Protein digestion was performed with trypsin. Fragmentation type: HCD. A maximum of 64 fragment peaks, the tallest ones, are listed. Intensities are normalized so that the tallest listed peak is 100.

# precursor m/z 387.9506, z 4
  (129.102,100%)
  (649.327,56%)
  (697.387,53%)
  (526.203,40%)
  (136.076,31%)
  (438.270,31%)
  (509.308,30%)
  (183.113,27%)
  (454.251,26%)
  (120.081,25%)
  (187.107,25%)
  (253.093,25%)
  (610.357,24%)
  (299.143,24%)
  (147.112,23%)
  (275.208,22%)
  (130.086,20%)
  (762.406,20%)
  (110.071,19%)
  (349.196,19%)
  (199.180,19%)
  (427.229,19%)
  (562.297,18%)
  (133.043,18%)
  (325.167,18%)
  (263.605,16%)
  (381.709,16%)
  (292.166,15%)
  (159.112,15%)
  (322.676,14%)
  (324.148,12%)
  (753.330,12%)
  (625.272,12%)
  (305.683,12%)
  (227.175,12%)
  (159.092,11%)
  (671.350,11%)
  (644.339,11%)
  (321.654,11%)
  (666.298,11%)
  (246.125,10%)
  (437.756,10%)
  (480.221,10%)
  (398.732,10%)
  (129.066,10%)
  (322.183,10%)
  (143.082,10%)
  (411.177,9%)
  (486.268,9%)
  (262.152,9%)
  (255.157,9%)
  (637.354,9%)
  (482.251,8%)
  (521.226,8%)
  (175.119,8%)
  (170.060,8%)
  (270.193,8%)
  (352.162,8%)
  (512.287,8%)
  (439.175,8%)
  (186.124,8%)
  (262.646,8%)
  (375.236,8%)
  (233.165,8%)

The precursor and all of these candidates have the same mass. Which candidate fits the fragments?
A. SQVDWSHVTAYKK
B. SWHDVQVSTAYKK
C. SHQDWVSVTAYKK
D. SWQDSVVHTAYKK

B, namely SWHDVQVSTAYKK.

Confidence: almost certain, 99%
Peak identities: y1-H2O+ = 129.102, y6+ = 697.387, b4+ = 526.203, imm(Y) = 136.076, y3+ = 438.270, y4+ = 509.308, y8-NH3++ = 454.251, y5+ = 610.357, y1+ = 147.112, y2+ = 275.208, y1-NH3+ = 130.086, imm(H) = 110.071, y6++ = 349.196, b4++ = 263.605, b6+ = 753.330, b5+ = 625.272, y5++ = 305.683, imm(W) = 159.092, a2+ = 246.125, internal-HDVQ = 480.221, y7++ = 398.732, b3+ = 411.177, y4++ = 255.157, internal-HDV = 352.162